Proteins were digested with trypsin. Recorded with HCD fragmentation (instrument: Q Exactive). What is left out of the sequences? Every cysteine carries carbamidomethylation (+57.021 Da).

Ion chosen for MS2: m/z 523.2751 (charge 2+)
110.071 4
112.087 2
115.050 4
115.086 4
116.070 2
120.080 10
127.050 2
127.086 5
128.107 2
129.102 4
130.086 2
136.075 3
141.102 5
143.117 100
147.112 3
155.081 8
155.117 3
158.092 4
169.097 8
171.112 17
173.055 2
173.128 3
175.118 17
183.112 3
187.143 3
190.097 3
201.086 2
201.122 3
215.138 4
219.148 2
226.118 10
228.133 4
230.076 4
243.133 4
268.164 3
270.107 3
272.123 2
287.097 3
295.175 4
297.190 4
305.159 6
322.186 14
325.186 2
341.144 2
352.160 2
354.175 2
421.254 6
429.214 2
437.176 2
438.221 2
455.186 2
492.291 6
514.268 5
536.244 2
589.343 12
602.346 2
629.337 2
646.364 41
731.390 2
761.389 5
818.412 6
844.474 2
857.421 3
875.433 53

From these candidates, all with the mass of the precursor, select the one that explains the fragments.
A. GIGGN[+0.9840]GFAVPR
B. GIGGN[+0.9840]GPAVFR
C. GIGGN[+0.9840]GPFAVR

Pick B, GIGGN[+0.9840]GPAVFR.

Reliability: near certain
Labelled peaks: {"112.087": "R-NH3 immonium", "115.050": "internal GG", "120.080": "F immonium", "127.086": "internal GP-CO", "141.102": "internal PA-CO", "143.117": "a2", "155.081": "internal GP", "158.092": "y1-NH3", "169.097": "internal PA", "171.112": "b2", "173.055": "internal GN[+0.9840]", "175.118": "y1", "226.118": "internal GPA", "228.133": "b3", "230.076": "internal GGN[+0.9840]", "268.164": "internal PAV", "270.107": "internal N[+0.9840]GP", "287.097": "internal GGN[+0.9840]G", "295.175": "y5++", "305.159": "y2-NH3", "322.186": "y2", "325.186": "internal GPAV", "341.144": "internal N[+0.9840]GPA", "421.254": "y3", "438.221": "y9++", "492.291": "y4", "514.268": "parent-H2O++", "536.244": "b7-H2O", "589.343": "y5", "629.337": "y6-NH3", "646.364": "y6", "761.389": "y7", "818.412": "y8", "875.433": "y9"}